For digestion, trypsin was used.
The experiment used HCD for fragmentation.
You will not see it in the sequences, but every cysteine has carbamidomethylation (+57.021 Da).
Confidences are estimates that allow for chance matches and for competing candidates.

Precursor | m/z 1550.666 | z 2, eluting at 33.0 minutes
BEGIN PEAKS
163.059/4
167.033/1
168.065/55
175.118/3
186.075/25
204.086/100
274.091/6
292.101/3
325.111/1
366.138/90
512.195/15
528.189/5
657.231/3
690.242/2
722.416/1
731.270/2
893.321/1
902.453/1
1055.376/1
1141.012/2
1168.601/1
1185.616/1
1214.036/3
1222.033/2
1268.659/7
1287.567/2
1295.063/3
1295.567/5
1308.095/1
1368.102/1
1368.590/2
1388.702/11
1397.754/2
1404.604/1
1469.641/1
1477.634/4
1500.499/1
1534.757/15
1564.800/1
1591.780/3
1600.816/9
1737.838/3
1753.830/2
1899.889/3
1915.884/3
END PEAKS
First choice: SYNVTSVLFR, glycosylated (about 1915 Da of glycan, composition uncertain) (prob. 0.90)
Observed mass: 3099.317 Da
Interpreted peaks:
* 168.065 = ox HexNAc-2H2O
* 175.118 = y1
* 186.075 = ox HexNAc-H2O
* 204.086 = ox HexNAc
* 366.138 = ox HexHexNAc
* 512.195 = ox HexHexNAcFuc
* 528.189 = ox Hex2HexNAc
* 722.416 = y6
* 1185.616 = Y0
* 1388.702 = Y1
* 1534.757 = Y1+Fuc
* 1591.780 = Y2
* 1737.838 = Y2+Fuc
* 1753.830 = Y3
* 1915.884 = Y4